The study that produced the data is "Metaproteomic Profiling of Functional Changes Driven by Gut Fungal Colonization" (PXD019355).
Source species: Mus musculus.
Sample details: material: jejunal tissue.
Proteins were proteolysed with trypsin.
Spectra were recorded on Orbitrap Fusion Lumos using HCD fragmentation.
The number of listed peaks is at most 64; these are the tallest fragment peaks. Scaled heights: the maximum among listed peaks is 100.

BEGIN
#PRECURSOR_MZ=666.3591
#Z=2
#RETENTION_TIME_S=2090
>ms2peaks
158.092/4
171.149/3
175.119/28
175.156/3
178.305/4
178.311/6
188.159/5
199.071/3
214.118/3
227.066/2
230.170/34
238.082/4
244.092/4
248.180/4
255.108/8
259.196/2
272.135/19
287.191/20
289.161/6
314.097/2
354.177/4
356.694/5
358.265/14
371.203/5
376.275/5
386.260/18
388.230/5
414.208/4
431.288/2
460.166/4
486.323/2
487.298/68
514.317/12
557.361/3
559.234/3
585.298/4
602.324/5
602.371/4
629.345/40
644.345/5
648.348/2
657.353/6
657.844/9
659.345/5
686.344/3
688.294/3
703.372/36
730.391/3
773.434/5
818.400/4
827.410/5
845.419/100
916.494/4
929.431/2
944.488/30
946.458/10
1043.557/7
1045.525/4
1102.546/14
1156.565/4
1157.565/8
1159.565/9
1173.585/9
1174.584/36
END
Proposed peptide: [+229.1629]-GVQDTDVVNR
Assignment confidence: 0.99
PTMs: a TMT 6/10/11-plex tag on the N-terminus
Molecular formula: C52[13C]4H95N16[15N]O20
Mass error: -0.6 ppm
Matched intensity: 75%
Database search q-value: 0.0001
Precursor neutral mass: 1330.704 Da
Order not fixed by the main ion series: none
Labelled peaks:
mz,ion
175.119,y1
289.161,y2
388.230,y3
487.298,y4
602.324,y5
703.372,y6
818.400,y7
946.458,y8
1045.525,y9
287.191,b1
386.260,b2
514.317,b3
629.345,b4
730.391,b5
845.419,b6
944.488,b7
1043.557,b8
158.092,y1-NH3
272.135,y2-NH3
371.203,y3-NH3
585.298,y5-NH3
686.344,y6-NH3
929.431,y8-NH3
827.410,b6-H2O
259.196,a1
358.265,a2
486.323,a3
916.494,a7
657.353,prec-H2O 2+
657.844,prec-NH3 2+
214.118,VN internal
244.092,QD internal
460.166,QDTD internal
230.170,cleaved tag